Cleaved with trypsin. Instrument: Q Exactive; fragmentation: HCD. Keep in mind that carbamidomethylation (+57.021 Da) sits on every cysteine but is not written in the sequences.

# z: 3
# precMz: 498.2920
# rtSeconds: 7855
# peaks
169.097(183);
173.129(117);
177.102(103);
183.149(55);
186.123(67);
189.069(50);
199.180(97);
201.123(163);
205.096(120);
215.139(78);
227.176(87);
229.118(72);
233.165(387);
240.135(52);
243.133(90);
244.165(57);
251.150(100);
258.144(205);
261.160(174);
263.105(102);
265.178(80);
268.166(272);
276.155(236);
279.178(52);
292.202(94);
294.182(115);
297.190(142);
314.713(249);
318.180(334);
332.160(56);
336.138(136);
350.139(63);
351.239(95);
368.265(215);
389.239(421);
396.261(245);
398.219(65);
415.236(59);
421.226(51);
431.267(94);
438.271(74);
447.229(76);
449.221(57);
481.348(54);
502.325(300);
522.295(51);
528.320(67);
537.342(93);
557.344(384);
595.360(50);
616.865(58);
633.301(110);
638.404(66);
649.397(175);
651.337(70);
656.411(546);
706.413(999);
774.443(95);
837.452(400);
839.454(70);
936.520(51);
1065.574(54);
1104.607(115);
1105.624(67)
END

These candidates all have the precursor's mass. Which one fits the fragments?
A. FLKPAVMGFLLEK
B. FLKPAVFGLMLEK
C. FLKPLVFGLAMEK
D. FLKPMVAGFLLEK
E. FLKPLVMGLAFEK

FLKPAVMGFLLEK, listed as A. b and y ions matched in the spectrum: 12 for A, 10 for B, 4 for C, 8 for D and 4 for E.

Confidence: 99%
What each peak is:
  169.097 int. PA
  177.102 int. GF-28
  186.123 b(3)-18^2
  189.069 int. MG
  199.180 int. LL-28
  205.096 int. GF
  215.139 int. LE-28
  227.176 int. LL
  233.165 a(2)
  243.133 int. LE
  258.144 y(2)-18
  261.160 b(2)
  268.166 int. PAV
  276.155 y(2)
  279.178 b(5)^2
  297.190 int. KPA
  318.180 int. GFL
  336.138 int. MGF
  389.239 y(3)
  396.261 int. KPAV
  431.267 int. GFLL
  449.221 int. MGFL
  502.325 y(4)
  557.344 b(5)
  616.865 y(11)^2
  638.404 b(6)-18
  649.397 y(5)
  656.411 b(6)
  706.413 y(6)
  837.452 y(7)
  936.520 y(8)